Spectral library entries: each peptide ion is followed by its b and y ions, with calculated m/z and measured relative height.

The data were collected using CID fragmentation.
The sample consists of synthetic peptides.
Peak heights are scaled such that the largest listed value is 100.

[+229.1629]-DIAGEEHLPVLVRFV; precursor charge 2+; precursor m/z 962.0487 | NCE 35
345.197 33 b1
421.256 6 y3
458.281 17 b2
491.246 11 b7++
520.324 6 y4
529.318 17 b3
540.340 6 y9++
547.788 4 b8++
586.340 12 b4
596.314 3 b9++
604.861 1 y10++
633.408 10 y5
645.848 6 b10++
697.893 3 y12++
702.390 7 b11++
715.382 33 b5
732.477 49 y6
733.412 6 y13++
751.924 4 b12++
789.954 6 y14++
829.529 100 y7
844.425 60 b6
903.509 19 b14++
942.614 18 y8
981.484 49 b7
1079.672 35 y9
1094.568 50 b8
1191.621 4 b9
1208.715 21 y10
1290.689 6 b10
1337.758 4 y11
1394.779 17 y12
1403.773 3 b11
1465.816 17 y13
1502.842 4 b12
1578.900 14 y14

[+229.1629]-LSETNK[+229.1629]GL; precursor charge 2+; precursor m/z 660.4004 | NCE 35
343.254 41 b1
430.286 20 b2
445.761 1 y6++
489.277 7 y7++
546.381 30 y3
559.329 59 b3
566.342 91 b6++
594.853 96 b7++
761.472 64 y5
774.419 15 b5
890.514 20 y6
977.547 100 y7

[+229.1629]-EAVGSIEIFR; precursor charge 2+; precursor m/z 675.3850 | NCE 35
322.187 4 y2
359.213 36 b1
430.250 41 b2
435.271 45 y3
529.318 37 b3
564.314 5 y4
586.340 45 b4
764.430 8 y6
786.456 21 b6
821.452 52 y7
915.498 100 b7
920.520 32 y8
991.557 54 y9
1028.583 37 b8
1175.651 19 b9

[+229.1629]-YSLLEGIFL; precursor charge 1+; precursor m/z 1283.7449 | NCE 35
393.234 2 b1
480.266 7 b2
593.350 14 b3
706.434 22 b4
835.476 49 b5
891.519 2 y8
892.498 62 b6
1005.582 100 b7
1152.650 77 b8

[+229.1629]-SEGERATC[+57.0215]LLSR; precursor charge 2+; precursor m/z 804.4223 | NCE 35
262.151 4 y2
317.202 6 b1
375.235 4 y3
446.245 31 b2
488.771 19 y8++
503.266 6 b3
553.293 4 y9++
560.766 6 b8++
581.803 100 y10++
617.308 15 b9++
632.309 52 b4
646.325 10 y11++
648.350 4 y5
673.850 21 b10++
717.366 35 b11++
749.397 12 y6
788.410 44 b5
820.435 31 y7
859.447 6 b6
960.495 8 b7
976.536 21 y8
1105.578 2 y9
1162.600 21 y10
1233.609 8 b9
1346.694 6 b10
1433.726 29 b11

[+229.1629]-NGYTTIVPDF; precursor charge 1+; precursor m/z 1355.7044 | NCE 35
564.298 5 b3
665.346 5 b4
766.393 18 b5
879.477 45 b6
978.546 100 b7
1190.625 19 b9